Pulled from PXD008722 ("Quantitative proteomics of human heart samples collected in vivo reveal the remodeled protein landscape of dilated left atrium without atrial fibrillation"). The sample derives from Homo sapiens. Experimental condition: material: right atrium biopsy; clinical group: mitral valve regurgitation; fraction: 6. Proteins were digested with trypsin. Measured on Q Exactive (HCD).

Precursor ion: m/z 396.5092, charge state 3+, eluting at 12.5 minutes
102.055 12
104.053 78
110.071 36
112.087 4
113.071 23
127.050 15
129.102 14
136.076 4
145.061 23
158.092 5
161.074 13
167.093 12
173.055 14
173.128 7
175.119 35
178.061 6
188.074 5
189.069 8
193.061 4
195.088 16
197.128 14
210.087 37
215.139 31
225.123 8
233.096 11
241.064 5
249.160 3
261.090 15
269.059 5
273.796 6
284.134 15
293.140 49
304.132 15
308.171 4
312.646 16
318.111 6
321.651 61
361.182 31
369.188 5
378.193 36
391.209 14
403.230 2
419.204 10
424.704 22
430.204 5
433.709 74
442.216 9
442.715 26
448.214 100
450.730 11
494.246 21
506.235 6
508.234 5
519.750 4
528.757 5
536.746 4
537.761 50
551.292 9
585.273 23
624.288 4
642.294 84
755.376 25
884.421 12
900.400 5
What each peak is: 448.214 is y4 | 642.294 is y6 | 104.053 is Imm-M | 433.709 is y8-18^2 | 321.651 is y6^2 | 293.140 is y5^2 | 110.071 is Imm-H | 378.193 is y7^2 | 175.119 is y1 | 361.182 is y3 | 442.715 is y8^2 | 755.376 is y7 | 145.061 is a2 | 585.273 is y5 | 195.088 is internal GH | 312.646 is y6-18^2 | 284.134 is y5-18^2 | 261.090 is internal ME | 173.055 is b2 | 161.074 is internal GM-28 | 884.421 is y8 | 167.093 is internal GH-28 | 102.055 is Imm-E | 233.096 is internal ME-28 | 189.069 is internal GM | 318.111 is internal GME | 430.204 is y4-18 | 158.092 is y1-17 | 369.188 is y7-18^2 | 508.234 is y9^2 | 536.746 is y10^2 | 308.171 is internal LGH | 624.288 is y6-18 | 112.087 is Imm-R-17
Hits: {"DGMELGHSGER": "99%"}
Modifications: none; Calculated monoisotopic mass: 1186.5037 Da; Precursor error: +1.8 ppm; Matched intensity: 70%; Stretches of unproven order: G9-E10